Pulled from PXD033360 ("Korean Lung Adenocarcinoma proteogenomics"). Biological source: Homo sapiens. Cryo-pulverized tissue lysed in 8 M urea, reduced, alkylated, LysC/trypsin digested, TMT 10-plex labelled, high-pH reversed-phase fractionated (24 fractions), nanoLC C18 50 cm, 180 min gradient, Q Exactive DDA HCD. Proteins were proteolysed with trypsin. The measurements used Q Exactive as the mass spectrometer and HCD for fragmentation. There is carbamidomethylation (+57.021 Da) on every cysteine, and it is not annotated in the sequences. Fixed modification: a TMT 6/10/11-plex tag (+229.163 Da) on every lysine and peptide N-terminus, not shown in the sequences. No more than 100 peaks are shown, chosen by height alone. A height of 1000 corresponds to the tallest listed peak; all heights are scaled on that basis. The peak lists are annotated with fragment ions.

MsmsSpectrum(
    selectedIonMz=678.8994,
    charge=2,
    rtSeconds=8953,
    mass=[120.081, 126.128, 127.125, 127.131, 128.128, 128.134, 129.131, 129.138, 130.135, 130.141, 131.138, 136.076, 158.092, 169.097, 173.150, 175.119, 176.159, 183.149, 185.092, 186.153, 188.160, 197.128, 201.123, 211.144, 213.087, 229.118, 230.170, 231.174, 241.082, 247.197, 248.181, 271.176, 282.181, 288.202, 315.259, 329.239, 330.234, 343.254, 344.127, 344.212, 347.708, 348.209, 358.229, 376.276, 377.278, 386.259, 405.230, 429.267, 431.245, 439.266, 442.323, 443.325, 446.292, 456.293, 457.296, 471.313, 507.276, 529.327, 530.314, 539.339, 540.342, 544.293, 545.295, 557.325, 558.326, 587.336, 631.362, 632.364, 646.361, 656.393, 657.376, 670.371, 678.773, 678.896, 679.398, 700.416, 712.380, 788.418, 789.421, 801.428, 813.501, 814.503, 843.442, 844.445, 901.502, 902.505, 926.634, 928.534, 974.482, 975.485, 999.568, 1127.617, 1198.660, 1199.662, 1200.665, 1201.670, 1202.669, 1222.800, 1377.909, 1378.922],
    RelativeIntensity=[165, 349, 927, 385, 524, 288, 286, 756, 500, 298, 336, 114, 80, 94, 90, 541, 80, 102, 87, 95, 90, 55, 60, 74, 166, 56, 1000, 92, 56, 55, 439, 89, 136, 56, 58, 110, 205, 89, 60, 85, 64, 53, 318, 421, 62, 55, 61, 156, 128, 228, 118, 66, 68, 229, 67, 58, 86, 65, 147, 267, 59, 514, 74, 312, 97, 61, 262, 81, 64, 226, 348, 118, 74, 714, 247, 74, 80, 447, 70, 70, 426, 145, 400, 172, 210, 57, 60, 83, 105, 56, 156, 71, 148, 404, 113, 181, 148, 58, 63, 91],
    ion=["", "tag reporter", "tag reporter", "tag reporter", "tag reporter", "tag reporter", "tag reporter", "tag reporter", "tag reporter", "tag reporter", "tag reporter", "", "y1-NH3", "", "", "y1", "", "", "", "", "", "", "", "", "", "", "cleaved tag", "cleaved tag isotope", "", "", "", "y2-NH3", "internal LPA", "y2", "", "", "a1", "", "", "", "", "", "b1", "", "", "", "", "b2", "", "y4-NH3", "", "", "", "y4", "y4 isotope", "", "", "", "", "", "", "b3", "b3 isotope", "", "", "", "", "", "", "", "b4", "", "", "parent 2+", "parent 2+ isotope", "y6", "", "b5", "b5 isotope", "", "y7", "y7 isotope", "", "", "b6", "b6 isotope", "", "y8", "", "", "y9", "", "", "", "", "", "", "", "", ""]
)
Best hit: QADIMLPALR, almost certain
Mods: only the fixed ones; Formula: C57[13C]4H106N15[15N]O16S; Error: +3.3 ppm; Matched intensity: 60%; Bond coverage: 8 of 9; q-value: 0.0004; From protein: Epiplakin (EPPK1, P58107); Position in protein: 875-884; Observed mass: 1355.784 Da
Looks chimeric with: QAQVPLAAVIKPLAR, charge 3, m/z 678.44; its peaks: b3 557.325, b4 656.393, y6 926.634, y11 1377.909